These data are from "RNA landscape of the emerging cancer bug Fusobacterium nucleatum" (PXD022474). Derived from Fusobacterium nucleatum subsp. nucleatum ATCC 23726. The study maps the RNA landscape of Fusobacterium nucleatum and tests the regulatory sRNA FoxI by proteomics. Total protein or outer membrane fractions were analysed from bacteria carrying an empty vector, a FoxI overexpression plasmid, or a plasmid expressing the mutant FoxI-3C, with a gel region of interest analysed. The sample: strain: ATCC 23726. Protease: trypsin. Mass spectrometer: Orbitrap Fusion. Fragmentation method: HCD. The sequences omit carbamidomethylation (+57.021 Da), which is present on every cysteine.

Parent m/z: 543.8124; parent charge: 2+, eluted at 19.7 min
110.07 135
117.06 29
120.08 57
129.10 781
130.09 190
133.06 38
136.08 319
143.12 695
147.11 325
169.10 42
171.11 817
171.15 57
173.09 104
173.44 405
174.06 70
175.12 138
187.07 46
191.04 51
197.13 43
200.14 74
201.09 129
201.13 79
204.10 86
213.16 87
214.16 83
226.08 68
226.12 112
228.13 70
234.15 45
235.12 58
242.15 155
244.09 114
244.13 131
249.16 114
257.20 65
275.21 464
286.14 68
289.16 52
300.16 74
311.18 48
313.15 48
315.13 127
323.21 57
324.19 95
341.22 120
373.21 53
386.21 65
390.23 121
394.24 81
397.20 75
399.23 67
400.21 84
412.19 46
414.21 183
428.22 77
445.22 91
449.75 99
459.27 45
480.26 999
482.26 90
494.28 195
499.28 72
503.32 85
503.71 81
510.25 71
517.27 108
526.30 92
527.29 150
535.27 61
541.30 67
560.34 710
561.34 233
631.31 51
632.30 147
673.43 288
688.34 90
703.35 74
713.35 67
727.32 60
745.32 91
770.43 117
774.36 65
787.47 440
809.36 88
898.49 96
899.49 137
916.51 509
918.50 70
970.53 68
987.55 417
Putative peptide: VAENIGLDKK (very strong)
Calculated monoisotopic mass: 1085.6081 Da; Intensity explained: 54%; Bonds covered: 9 of 9; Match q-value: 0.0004; From protein: HipA domain protein (HMPREF0397_1250, D5RDG5); Species: Fusobacterium nucleatum; Observed mass: 1085.610 Da
Labelled peaks:
y1-H2O	129.10
y1-NH3	130.09
a2	143.12
y1	147.11
b2	171.11
internal-AE-CO	173.09
internal-NI-CO	200.14
internal-AE	201.09
internal-NI	228.13
y2-H2O	257.20
y2	275.21
internal-GLD	286.14
b3	300.16
y3-NH3	373.21
y3	390.23
y7 2+	394.24
internal-AENI	428.22
y8-H2O 2+	449.75
y9 2+	494.28
y4	503.32
b5-NH3	510.25
b5	527.29
y5	560.34
y6	673.43
y7-NH3	770.43
y7	787.47
y8-H2O	898.49
y8-NH3	899.49
y8	916.51
y9-NH3	970.53
y9	987.55